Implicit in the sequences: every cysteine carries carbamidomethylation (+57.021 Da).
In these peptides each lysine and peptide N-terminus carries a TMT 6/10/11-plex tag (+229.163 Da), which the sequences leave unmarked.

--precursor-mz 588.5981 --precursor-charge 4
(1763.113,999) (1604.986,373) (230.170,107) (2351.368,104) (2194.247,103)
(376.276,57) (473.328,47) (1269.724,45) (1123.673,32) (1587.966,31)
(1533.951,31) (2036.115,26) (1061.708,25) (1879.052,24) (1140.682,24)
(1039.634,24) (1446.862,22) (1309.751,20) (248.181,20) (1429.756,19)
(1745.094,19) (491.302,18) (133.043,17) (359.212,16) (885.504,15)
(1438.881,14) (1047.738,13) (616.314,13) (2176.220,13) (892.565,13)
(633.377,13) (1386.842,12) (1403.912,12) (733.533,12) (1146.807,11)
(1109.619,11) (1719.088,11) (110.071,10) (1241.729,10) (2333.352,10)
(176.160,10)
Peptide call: MKNYNKPWEPK [90%]
Chemical formula: C98[13C]16H179N21[15N]4O25S; Theoretical neutral mass: 2350.3643 Da; Share of listed intensity explained: 15%; Bond coverage: 4 of 10; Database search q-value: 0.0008; Source protein: ATP synthase F(0) complex subunit 8 (MT-ATP8, P03928); Protein positions: 44-54; Organism: Homo sapiens; Neutral mass: 2350.363 Da; Stretches of unproven order: M1-N5, P7-E9
Fragment assignments:
230.170 → whole tag
376.276 → y1
473.328 → y2
885.504 → y5
1109.619 → b5
1879.052 → b9
2351.368 → precursor

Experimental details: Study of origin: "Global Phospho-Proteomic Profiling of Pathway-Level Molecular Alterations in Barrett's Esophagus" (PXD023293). This sample is of Homo sapiens origin. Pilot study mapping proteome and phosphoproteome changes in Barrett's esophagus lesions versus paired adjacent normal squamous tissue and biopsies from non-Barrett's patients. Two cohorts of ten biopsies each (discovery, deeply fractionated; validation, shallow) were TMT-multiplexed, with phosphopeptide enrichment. The sample: material: esophageal biopsy; multiplexed: Barrett's esophagus, paired adjacent normal and non-Barrett's control biopsies. The digesting enzyme was trypsin. The instrument was Q Exactive HF-X. Multiply charged fragments may be listed at their singly charged m/z, since the data were charge-deconvoluted.